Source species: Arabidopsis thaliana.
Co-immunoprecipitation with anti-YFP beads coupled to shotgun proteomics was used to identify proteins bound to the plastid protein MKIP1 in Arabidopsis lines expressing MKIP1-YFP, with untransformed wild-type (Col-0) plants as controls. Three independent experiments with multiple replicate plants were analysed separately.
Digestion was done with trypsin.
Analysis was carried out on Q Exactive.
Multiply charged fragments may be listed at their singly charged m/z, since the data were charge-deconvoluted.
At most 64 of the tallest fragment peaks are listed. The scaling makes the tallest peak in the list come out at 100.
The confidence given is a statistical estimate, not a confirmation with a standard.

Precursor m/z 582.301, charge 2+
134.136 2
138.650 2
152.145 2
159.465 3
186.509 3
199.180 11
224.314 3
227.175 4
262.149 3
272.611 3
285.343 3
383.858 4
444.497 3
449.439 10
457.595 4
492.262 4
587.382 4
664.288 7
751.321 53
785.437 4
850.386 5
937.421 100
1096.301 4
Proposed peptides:
* LISVSSAEDSR (very high)
Modifications: none
Calculated mass: 1162.5830 Da
Matched intensity: 76%
Cleavages seen: 5 of 10
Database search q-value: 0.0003
Residues the ladder does not order: S6-D9, S10-R11
Fragment matches:
ion	m/z
y9+	937.421
y7+	751.321
a2+	199.180
y6+	664.288
y8+	850.386
b2+	227.175
y2+	262.149